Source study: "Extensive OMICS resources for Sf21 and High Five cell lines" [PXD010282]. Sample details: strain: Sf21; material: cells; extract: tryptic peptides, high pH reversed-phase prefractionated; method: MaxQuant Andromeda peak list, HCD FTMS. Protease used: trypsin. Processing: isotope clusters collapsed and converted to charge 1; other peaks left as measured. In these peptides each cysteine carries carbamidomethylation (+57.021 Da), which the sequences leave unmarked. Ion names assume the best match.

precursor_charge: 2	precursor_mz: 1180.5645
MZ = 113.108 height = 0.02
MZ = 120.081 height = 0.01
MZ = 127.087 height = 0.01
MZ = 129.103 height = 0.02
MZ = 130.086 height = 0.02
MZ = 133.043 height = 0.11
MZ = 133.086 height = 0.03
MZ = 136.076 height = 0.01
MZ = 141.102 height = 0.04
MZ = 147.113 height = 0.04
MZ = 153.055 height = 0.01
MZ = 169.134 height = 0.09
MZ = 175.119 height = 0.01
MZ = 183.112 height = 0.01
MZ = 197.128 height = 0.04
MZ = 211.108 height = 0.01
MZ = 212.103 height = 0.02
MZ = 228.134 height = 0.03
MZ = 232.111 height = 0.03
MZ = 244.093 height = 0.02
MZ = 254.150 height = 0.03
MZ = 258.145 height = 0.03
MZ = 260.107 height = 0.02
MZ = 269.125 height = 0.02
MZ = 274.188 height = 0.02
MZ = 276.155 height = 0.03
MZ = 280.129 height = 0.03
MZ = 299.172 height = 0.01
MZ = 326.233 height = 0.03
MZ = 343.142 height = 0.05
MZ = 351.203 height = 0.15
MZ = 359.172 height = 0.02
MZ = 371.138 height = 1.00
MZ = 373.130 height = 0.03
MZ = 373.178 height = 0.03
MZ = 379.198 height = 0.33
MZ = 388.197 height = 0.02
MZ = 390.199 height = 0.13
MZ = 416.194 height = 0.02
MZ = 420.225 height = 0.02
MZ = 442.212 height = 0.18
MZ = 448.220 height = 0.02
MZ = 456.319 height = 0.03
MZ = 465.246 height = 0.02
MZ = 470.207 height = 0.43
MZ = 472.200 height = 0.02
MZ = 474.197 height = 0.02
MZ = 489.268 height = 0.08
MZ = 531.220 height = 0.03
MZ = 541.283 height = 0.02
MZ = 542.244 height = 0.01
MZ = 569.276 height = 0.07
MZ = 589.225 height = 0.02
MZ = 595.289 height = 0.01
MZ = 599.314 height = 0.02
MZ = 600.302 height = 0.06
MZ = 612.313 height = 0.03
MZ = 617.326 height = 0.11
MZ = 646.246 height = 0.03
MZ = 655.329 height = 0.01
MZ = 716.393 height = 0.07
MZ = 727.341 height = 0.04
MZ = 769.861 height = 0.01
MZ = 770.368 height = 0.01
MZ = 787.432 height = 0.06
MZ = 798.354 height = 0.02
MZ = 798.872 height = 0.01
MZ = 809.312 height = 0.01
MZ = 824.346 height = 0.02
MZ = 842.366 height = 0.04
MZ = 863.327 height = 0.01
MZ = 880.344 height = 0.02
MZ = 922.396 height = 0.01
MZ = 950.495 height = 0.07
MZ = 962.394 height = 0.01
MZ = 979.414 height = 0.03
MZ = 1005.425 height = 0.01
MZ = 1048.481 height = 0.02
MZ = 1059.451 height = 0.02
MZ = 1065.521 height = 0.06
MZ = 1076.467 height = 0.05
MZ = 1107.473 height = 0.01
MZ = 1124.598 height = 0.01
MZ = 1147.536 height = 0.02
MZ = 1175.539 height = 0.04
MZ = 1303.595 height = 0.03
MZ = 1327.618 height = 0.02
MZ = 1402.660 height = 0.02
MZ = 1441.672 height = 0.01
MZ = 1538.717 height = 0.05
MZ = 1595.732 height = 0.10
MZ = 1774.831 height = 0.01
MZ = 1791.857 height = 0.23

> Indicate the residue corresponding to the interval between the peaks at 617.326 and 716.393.
Between the peaks lies a gap of 99.067, matching valine (V), for which the residue mass is 99.068.

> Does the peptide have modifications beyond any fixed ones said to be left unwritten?
Yes, the peptide carries cyclisation to pyroglutamate on the N-terminus.

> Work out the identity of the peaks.
147.113 [y1+] | 276.155 [y2+] | 390.199 [y3+] | 489.268 [y4+] | 617.326 [y5+] | 716.393 [y6+] | 787.432 [y7+] | 950.495 [y8+] | 1065.521 [y9+] | 1327.618 [y11+] | 1441.672 [y12+] | 1538.717 [y13+] | 769.861 [y13++] | 1595.732 [y14+] | 1791.857 [y16+] | 211.108 [b2+] | 371.138 [b3+] | 470.207 [b4+] | 569.276 [b5+] | 129.103 [y1-H2O+] | 130.086 [y1-NH3+] | 258.145 [y2-H2O+] | 599.314 [y5-H2O+] | 600.302 [y5-NH3+] | 1774.831 [y16-NH3+] | 183.112 [a2+] | 343.142 [a3+] | 442.212 [a4+] | 541.283 [a5+] | 169.134 [internal-VP-CO] | 197.128 [internal-VP] | 212.103 [internal-PN] | 228.134 [internal-VQ] | 232.111 [internal-VC-CO] | 244.093 [internal-NE] | 254.150 [internal-PVG] | 260.107 [internal-VC] | 269.125 [internal-GPN] | 299.172 [internal-AVQ] | 351.203 [internal-PVGP] | 359.172 [internal-VCV] | 416.194 [internal-GPNF] | 465.246 [internal-PVGPN] | 474.197 [internal-PNFD] | 589.225 [internal-PNFDD] | 612.313 [internal-PVGPNF] | 120.081 [immonium F] | 133.043 [immonium C(cam)] | 136.076 [immonium Y] | 770.368 [y13++ 13C]

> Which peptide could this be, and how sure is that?
(pyro)-QVCVVPVGPNFDDYAVQVNEK
Assignment confidence: high
Close rivals: none